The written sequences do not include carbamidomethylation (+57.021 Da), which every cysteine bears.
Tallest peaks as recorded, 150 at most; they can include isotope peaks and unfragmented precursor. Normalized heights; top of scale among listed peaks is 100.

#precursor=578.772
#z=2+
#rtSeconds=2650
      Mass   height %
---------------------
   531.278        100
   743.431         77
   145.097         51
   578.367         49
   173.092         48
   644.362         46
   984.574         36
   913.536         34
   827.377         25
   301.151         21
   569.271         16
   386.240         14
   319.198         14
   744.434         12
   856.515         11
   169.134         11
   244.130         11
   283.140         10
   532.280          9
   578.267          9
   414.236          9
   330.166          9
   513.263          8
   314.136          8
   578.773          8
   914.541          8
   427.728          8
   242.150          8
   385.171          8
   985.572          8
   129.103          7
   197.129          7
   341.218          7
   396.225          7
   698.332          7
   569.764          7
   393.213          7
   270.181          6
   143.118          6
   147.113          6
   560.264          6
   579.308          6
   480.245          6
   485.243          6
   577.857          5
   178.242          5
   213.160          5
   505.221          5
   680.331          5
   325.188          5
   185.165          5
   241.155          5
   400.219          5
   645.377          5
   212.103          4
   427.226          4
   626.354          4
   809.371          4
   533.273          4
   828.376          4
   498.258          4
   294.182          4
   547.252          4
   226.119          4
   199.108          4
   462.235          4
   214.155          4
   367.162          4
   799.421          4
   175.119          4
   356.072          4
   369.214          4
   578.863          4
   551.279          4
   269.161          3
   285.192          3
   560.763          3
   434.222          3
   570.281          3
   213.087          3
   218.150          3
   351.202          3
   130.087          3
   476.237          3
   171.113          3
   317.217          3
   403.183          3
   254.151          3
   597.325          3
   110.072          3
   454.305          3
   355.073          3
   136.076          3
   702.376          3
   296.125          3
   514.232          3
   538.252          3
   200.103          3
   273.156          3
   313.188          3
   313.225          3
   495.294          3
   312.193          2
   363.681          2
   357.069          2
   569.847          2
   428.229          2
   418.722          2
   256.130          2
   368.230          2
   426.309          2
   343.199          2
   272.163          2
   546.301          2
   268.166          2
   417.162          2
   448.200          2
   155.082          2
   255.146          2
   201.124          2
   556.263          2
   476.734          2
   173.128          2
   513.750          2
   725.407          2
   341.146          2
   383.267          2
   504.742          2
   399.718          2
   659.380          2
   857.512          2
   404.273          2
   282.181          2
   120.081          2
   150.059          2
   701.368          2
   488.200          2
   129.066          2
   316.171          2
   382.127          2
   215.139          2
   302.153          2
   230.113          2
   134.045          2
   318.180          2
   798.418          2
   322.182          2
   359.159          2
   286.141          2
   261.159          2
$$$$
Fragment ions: 827.377 -> b8 | 330.166 -> y3 | 578.773 -> precursor 2+ | 698.332 -> b7 | 569.764 -> precursor-H2O 2+ | 393.213 -> b4-H2O | 480.245 -> b5-H2O | 680.331 -> b7-H2O | 809.371 -> b8-H2O | 828.376 -> b8 iso1 | 498.258 -> b5 | 199.108 -> a2 | 551.279 -> b6-H2O | 312.193 -> a3 | 134.045 -> y1 | 322.182 -> b3-H2O
First choice: EPLASAEEPVD
Estimated probability: 90%
Monoisotopic mass: 1155.5295 Da; Matched intensity: 9%; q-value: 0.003; From protein: Putative regulatory protein Moth_0891 (Moth_0891, Q2RK31); Protein positions: 81-91; Neutral mass: 1155.529 Da
Looks chimeric with: TAAGIVLPDTAK, 2+, precursor 578.83. Ions: 147.113 -> y1 | 173.092 -> b2 | 218.150 -> y2 | 244.130 -> b3 | 301.151 -> b4 | 319.198 -> y3 | 414.236 -> b5 | 434.222 -> y4 | 531.278 -> y5 | 644.362 -> y6 | 743.431 -> y7 | 856.515 -> y8 | 913.536 -> y9 | 984.574 -> y10

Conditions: The sample was sourced from Moorella thermoacetica ATCC 39073. Proteomics of the Moorella thermoacetica-CdS photosynthetic biohybrid system, aiming to clarify electron transport, CO2 fixation and energy production. Sample details: strain: ATCC 39073. Peptides were produced with trypsin as the protease. Tandem mass spectra were obtained on Orbitrap Fusion Lumos by means of HCD fragmentation.